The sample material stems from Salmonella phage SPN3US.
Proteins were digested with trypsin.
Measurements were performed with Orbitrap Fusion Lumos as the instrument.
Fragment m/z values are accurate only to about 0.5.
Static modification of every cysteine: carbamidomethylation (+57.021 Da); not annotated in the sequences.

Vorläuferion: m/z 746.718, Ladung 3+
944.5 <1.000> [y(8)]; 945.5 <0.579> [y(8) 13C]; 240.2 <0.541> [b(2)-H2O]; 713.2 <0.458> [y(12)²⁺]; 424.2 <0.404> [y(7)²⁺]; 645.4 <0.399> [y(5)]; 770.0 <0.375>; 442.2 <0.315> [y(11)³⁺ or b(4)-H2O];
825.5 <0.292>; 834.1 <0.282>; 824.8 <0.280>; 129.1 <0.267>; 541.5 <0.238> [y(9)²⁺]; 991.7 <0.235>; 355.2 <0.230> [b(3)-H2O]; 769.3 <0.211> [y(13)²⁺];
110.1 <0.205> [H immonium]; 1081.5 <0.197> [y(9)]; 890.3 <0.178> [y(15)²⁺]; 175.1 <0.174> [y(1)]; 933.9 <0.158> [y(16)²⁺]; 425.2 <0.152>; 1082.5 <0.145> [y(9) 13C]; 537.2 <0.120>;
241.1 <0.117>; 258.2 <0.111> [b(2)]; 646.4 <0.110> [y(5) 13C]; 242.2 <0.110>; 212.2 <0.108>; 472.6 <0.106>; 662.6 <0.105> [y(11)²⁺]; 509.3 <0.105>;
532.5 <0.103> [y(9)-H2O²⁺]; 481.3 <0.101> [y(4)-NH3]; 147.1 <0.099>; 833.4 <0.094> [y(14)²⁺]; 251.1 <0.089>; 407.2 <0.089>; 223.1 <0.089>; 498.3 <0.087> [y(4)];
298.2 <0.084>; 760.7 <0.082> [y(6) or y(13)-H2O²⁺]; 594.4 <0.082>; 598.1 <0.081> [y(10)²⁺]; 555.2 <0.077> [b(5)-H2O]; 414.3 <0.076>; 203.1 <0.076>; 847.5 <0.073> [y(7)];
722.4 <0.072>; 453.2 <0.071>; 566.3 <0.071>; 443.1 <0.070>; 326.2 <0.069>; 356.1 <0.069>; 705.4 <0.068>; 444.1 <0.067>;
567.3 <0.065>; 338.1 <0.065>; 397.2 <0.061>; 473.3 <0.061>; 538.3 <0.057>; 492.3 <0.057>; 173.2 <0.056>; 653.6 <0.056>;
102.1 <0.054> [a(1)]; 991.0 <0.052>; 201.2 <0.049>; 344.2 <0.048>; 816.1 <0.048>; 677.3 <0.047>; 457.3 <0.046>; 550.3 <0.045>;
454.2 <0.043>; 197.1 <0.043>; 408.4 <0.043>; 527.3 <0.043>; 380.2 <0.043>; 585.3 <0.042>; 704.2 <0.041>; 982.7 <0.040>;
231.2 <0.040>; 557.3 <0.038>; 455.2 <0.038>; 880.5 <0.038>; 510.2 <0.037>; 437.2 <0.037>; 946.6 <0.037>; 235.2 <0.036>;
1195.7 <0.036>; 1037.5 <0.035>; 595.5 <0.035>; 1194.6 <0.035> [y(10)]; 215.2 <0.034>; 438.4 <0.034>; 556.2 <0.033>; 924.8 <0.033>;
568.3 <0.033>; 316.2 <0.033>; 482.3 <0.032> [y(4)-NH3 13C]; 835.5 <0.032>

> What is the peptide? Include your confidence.
1. EQDSLQLTELHPSDFPLLR (firm, 99%)

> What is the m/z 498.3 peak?
m/z 498.3 is due to y(4), that is, the last 4 residues (PLLR), charge 1+.

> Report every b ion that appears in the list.
b2.